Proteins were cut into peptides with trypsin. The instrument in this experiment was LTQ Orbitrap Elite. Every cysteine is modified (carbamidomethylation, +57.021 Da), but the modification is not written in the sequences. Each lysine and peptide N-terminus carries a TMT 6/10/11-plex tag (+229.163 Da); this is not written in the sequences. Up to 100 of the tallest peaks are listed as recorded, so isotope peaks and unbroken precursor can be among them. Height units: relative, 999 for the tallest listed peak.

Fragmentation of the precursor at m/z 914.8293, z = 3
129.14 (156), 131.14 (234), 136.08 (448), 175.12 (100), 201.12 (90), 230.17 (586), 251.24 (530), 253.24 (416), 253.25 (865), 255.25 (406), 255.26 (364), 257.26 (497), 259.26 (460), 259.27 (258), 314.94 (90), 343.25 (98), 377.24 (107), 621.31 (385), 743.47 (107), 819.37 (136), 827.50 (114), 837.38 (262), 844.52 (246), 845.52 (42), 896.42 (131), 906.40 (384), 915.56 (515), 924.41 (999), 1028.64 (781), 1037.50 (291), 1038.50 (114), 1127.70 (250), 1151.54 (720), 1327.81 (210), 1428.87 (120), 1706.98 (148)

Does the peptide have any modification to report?
No, none.

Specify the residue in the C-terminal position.
Arginine (R)

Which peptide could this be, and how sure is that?
FEDESSLNYTSLVIATGGKPR
How sure: very strong, 99%
Not ruled out: none

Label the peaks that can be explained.
129.14 [tag reporter], 131.14 [tag reporter], 136.08 [imm Y], 175.12 [y(1)], 201.12 [SL internal], 230.17 [tag ion], 377.24 [b(1)], 621.31 [b(3)], 743.47 [y(5)], 819.37 [b(5)-H2O], 827.50 [y(6)-NH3], 837.38 [b(5)], 844.52 [y(6)], 845.52 [y(6) 13C], 896.42 [a(6)], 906.40 [b(6)-H2O], 924.41 [b(6)], 1028.64 [y(8)], 1037.50 [b(7)], 1038.50 [b(7) 13C], 1127.70 [y(9)], 1151.54 [b(8)], 1327.81 [y(11)], 1428.87 [y(12)]

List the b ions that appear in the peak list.
b1, b3, b5, b6, b7 and b8.

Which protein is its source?
Rieske domain-containing protein (MGAL_10B086507, A0A8B6CDT6), residues 605 to 625.

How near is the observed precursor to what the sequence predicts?
The deviation from the calculated m/z of 914.8287 is +0.7 ppm.

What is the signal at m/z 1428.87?
It is y(12) at m/z 1428.87: the last 12 residues (TSLVIATGGKPR), charge 1+.